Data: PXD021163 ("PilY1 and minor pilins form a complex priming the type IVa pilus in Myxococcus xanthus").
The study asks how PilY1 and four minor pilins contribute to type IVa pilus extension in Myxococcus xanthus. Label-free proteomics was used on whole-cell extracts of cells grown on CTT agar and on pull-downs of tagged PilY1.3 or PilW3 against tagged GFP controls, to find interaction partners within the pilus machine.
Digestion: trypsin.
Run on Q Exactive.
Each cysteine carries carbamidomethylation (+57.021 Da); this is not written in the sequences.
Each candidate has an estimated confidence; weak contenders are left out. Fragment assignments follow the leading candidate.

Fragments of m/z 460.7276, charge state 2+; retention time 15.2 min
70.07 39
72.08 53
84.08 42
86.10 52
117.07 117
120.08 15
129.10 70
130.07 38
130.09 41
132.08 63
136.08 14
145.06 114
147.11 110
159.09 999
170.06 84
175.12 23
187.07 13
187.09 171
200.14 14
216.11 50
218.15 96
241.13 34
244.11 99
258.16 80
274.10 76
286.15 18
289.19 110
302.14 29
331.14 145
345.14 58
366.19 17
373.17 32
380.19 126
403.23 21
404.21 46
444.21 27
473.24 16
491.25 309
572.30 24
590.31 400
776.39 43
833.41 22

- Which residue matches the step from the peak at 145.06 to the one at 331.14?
  The separation is 186.08, consistent with tryptophan (W) at residue mass 186.08.

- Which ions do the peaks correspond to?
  {"y1": 147.11, "y2": 218.15, "y3": 289.19, "y4": 404.21, "y5": 491.25, "y6": 590.31, "y7": 776.39, "y8": 833.41, "b2": 145.06, "b3": 331.14, "y1-H2O": 129.10, "y1-NH3": 130.09, "y2-H2O": 200.14, "y5-H2O": 473.24, "y6-H2O": 572.30, "y7-NH3++": 380.19, "a2": 117.07, "int(DA)": 187.07, "int(GW-CO)": 216.11, "int(GW)": 244.11, "int(WV-CO)": 258.16, "int(SDA)": 274.10, "int(WV)": 286.15, "int(VSD)": 302.14, "int(SDAA)": 345.14, "int(VSDA)": 373.17, "imm. V": 72.08, "imm. K-NH3": 84.08, "imm. W": 159.09}

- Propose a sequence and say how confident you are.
  SGWVSDAAK (secure)

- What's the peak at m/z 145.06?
  The ion b2 accounts for m/z 145.06: the first 2 residues (SG), charge 1+.

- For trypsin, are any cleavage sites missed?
  Zero.